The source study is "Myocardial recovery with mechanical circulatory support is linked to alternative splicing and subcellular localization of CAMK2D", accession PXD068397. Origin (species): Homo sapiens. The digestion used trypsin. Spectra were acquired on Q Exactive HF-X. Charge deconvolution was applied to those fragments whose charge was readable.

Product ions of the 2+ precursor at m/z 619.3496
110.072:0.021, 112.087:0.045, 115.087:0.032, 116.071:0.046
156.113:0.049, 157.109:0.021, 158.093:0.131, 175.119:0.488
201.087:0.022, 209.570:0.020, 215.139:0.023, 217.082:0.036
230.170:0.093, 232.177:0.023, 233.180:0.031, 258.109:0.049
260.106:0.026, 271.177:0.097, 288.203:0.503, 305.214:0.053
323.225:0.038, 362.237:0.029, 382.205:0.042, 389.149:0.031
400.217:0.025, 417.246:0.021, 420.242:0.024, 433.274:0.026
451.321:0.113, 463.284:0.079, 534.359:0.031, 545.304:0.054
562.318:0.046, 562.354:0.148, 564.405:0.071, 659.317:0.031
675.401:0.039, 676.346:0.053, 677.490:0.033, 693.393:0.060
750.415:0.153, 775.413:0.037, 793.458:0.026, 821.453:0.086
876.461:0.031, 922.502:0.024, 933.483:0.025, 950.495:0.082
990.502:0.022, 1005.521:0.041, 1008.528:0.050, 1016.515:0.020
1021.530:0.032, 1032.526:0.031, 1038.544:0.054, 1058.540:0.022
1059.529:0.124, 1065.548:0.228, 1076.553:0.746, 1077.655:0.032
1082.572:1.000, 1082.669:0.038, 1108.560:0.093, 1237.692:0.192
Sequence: (tmtpro)-GTVMGAELR
Confidence: confident, 98%
Formula: C46[13C]7H93N13[15N]2O16S; Calculated monoisotopic mass: 1236.6821 Da; Share of listed intensity explained: 43%; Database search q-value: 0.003
Ions assigned:
y1: 175.12
y2: 288.20
y3: 417.25
y5: 545.30
y6: 676.35
y7: 775.41
y8: 876.46
b1: 362.24
b2: 463.28
b3: 562.35
b4: 693.39
b5: 750.42
b6: 821.45
b7: 950.50
y1-18: 157.11
y1-17: 158.09
y2-17: 271.18
y3-17: 400.22
y6-17: 659.32
a3: 534.36
a6: 793.46
a7: 922.50
p: 1237.69
int. GAE: 258.11
int. MGA: 260.11
int. MGAE: 389.15
R-17 immonium: 112.09
tag ion: 305.21